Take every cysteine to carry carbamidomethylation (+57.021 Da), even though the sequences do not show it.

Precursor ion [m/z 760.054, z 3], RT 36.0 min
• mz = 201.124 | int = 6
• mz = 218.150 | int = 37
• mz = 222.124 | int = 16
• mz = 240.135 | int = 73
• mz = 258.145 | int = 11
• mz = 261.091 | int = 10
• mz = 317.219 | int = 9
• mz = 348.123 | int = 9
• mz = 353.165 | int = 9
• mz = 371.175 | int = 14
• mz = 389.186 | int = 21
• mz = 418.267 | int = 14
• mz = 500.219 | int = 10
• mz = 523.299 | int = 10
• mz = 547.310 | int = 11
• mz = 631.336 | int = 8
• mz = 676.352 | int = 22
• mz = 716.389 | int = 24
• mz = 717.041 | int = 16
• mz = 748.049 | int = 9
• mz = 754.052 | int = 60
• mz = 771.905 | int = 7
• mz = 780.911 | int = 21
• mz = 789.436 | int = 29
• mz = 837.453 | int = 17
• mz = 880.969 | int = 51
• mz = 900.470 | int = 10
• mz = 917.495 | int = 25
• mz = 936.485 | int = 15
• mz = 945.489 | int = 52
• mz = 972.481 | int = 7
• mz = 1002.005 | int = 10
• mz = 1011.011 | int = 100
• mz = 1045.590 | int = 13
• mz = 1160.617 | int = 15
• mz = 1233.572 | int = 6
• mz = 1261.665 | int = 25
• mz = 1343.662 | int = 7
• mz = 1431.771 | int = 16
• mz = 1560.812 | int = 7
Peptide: EKMESLEGLTDKQIEETVAK
Match probability: 0.99
Theoretical neutral mass: 2277.1410 Da
Intensity explained: 95%
Backbone bonds with an ion: 17 of 19
Order not fixed by the main ion series: G8-L9, A19-K20
Assignments: 218.150 = y2, 317.219 = y3, 418.267 = y4, 547.310 = y5, 676.352 = y6, 789.436 = y7, 917.495 = y8, 1045.590 = y9, 523.299 = y9++, 1160.617 = y10, 1261.665 = y11, 631.336 = y11++, 1431.771 = y13, 716.389 = y13++, 1560.812 = y14, 780.911 = y14++, 837.453 = y15++, 880.969 = y16++, 945.489 = y17++, 1011.011 = y18++, 717.041 = y19+++, 258.145 = b2, 389.186 = b3, 1233.572 = b11, 201.124 = y2-NH3, 900.470 = y8-NH3, 771.905 = y14-H2O++, 936.485 = y17-H2O++, 1002.005 = y18-H2O++, 240.135 = b2-H2O, 371.175 = b3-H2O, 500.219 = b4-H2O, 1343.662 = b12-H2O, 754.052 = prec-H2O+++, 261.091 = internal-ME, 348.123 = internal-MES

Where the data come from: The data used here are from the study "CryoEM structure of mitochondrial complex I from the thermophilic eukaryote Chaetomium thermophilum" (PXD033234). Taxonomy: Thermochaetoides thermophila. Peptides were generated by digestion with trypsin. Acquisition details: instrument Orbitrap Fusion Lumos, fragmentation HCD.